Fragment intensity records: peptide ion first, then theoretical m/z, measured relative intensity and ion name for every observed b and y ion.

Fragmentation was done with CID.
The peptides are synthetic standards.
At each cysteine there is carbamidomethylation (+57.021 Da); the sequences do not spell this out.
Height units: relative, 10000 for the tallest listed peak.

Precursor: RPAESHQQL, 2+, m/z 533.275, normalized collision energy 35
254.161 : 200 = b2
260.160 : 400 = y2
325.198 : 200 = b3
371.180 : 500 = y6²⁺
388.219 : 300 = y3
403.699 : 2800 = b7²⁺
454.241 : 2300 = b4
455.225 : 3501 = y8²⁺
467.728 : 10000 = b8²⁺
541.273 : 200 = b5
612.310 : 500 = y5
678.332 : 2600 = b6
806.390 : 2400 = b7
812.390 : 400 = y7
909.442 : 200 = y8

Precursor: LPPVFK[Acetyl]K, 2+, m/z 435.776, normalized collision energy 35
211.144 : 2400 = b2
330.708 : 1700 = y5²⁺
379.234 : 6001 = y6²⁺
407.265 : 500 = b4
464.287 : 300 = y3
563.355 : 200 = y4
660.408 : 10000 = y5
724.439 : 100 = b6
757.461 : 200 = y6

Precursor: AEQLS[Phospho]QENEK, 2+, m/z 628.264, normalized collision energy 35
201.087 : 1100 = b2
276.155 : 1100 = y2
324.153 : 100 = y5²⁺
329.146 : 4099 = b3
390.198 : 3701 = y3
442.230 : 3501 = b4
464.195 : 400 = y7²⁺
519.241 : 3899 = y4
528.224 : 10000 = y8²⁺
592.745 : 1700 = y9²⁺
609.228 : 1500 = b5
647.299 : 1899 = y5
737.287 : 400 = b6
814.298 : 6499 = y6
866.329 : 800 = b7
927.382 : 3401 = y7
980.372 : 800 = b8
1055.441 : 300 = y8
1109.415 : 1200 = b9

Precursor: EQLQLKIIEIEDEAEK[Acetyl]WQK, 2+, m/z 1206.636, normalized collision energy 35
371.193 : 400 = b3
461.251 : 1801 = y3
499.251 : 400 = b4
612.335 : 1300 = b5
631.356 : 3000 = y4
669.387 : 300 = b11²⁺
726.901 : 300 = b12²⁺
740.430 : 1100 = b6
760.399 : 1801 = y5
826.941 : 200 = b14²⁺
831.436 : 2700 = y6
836.925 : 600 = y13²⁺
853.514 : 4700 = b7
891.462 : 200 = b15²⁺
900.973 : 800 = y14²⁺
957.515 : 900 = y15²⁺
960.479 : 6802 = y7
966.598 : 3000 = b8
976.515 : 200 = b16²⁺
1021.544 : 800 = y16²⁺
1069.554 : 1100 = b17²⁺
1075.505 : 4399 = y8
1078.086 : 2500 = y17²⁺
1095.641 : 2200 = b9
1133.584 : 2600 = b18²⁺
1142.115 : 1500 = y18²⁺
1208.725 : 100 = b10
1317.632 : 5400 = y10
1337.767 : 1300 = b11
1446.675 : 7402 = y11
1452.794 : 2800 = b12
1559.759 : 10000 = y12
1581.837 : 700 = b13
1652.874 : 800 = b14
1672.843 : 6499 = y13
1781.917 : 1400 = b15
1800.938 : 2900 = y14
1914.022 : 700 = y15
1952.022 : 900 = b16

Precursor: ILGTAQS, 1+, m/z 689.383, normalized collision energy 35
227.175 : 200 = b2
234.108 : 800 = y2
305.146 : 800 = y3
385.245 : 1200 = b4
406.193 : 600 = y4
456.282 : 5000 = b5
463.215 : 3000 = y5
576.299 : 800 = y6
584.340 : 10000 = b6